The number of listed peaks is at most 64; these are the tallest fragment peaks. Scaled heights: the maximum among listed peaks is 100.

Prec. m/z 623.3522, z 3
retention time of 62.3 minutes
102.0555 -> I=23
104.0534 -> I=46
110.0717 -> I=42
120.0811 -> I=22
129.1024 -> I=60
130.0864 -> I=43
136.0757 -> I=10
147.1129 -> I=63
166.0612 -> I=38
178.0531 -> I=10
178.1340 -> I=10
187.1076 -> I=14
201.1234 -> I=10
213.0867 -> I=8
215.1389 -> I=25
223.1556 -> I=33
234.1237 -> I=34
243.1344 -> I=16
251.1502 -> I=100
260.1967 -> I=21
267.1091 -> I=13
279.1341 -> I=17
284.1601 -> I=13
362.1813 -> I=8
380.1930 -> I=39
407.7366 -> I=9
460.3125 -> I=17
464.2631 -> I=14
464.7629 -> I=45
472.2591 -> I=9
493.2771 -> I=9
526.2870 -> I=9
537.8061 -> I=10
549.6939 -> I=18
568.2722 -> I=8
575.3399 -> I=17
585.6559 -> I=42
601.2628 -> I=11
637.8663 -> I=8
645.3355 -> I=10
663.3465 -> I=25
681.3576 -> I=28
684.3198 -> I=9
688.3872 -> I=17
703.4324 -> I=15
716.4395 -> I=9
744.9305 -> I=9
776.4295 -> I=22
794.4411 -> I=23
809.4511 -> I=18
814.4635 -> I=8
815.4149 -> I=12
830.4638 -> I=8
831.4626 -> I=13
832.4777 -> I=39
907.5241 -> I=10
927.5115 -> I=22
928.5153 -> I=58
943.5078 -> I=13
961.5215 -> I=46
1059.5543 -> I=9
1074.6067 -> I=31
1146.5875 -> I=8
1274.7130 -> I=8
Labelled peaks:
147.1129	y1 +K
260.1967	y2 +I
460.3125	y4 +SL
575.3399	y5 +D
703.4324	y6 +K
832.4777	y7 +E
961.5215	y8 +E
1074.6067	y9 +L
537.8061	y9²⁺
1274.7130	y11 +SL
637.8663	y11²⁺
688.3872	y12²⁺ +T
744.9305	y13²⁺ +L
809.4511	y14²⁺ +E
585.6559	y15³⁺ +H
251.1502	b2 +LH
380.1930	b3 +E
493.2771	b4 +L
681.3576	b6 +TS
794.4411	b7 +L
907.5241	b8 +L
129.1024	y1-H2O
130.0864	y1-NH3
814.4635	y7-H2O
407.7366	y7-H2O²⁺
943.5078	y8-H2O
472.2591	y8-H2O²⁺
362.1813	b3-H2O
663.3465	b6-H2O
776.4295	b7-H2O
223.1556	a2
201.1234	internal SL
215.1389	internal LT
243.1344	internal EL
267.1091	internal HE
102.0555	immonium E
110.0717	immonium H
Match: LHELTSLLEEKDSLIK
Confidence in the match: 99%
Mods: none
Chemical formula: C83H142N20O28
Calculated monoisotopic mass: 1867.0302 Da
Backbone bonds with an ion: 14 of 15

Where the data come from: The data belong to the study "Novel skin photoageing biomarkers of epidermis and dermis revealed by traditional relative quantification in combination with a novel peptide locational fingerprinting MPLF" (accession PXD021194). Origin (species): Homo sapiens. Conditions of this sample: material: skin epidermis. The proteins underwent trypsin digestion. Fragment spectra were generated by HCD and measured on Q Exactive.